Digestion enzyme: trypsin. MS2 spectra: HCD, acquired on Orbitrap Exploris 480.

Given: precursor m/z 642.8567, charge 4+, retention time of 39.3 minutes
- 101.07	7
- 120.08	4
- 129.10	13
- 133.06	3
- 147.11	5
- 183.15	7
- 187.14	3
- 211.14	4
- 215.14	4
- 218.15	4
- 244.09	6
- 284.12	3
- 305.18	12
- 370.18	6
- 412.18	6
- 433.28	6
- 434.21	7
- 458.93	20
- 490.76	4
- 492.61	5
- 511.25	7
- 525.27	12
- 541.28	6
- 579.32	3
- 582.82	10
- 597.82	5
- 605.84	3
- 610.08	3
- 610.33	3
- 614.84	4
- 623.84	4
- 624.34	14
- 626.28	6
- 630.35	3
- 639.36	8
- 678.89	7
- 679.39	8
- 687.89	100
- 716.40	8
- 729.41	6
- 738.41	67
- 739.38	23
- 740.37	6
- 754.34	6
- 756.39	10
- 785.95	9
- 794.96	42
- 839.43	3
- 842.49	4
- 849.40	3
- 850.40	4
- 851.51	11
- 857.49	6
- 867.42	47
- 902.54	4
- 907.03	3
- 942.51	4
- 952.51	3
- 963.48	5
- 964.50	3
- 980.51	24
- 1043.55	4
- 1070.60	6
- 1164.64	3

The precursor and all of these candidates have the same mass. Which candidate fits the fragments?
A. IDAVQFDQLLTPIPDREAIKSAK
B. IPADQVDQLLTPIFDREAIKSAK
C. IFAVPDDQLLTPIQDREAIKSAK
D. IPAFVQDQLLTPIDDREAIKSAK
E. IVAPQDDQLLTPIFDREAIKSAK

B fits best.

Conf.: 0.95
Peak assignments: 147.11: y1 +K | 218.15: y2 +A | 305.18: y3 +S | 433.28: y4 +K | 902.54: y8 | 1164.64: y10 +FD | 582.82: y10++ | 639.36: y11++ +I | 687.89: y12++ +P | 458.93: y12+++ | 738.41: y13++ +T | 492.61: y13+++ | 794.96: y14++ +L | 851.51: y15++ +L | 211.14: b2 +IP | 525.27: b5 +ADQ | 624.34: b6 +V | 867.42: b8 +DQ | 980.51: b9 +L | 129.10: y1-H2O | 729.41: y7-NH3 | 678.89: y12-H2O++ | 785.95: y14-H2O++ | 842.49: y15-H2O++ | 849.40: b8-H2O | 850.40: b8-NH3 | 963.48: b9-NH3 | 183.15: a2 | 839.43: a8 | 952.51: a9 | 187.14: internal LT-CO | 215.14: internal LT | 244.09: internal DQ | 284.12: internal PAD | 412.18: internal PADQ | 511.25: internal PADQV | 626.28: internal PADQVD | 101.07: imm. Q | 120.08: imm. F | 679.39: y12-H2O++ M+1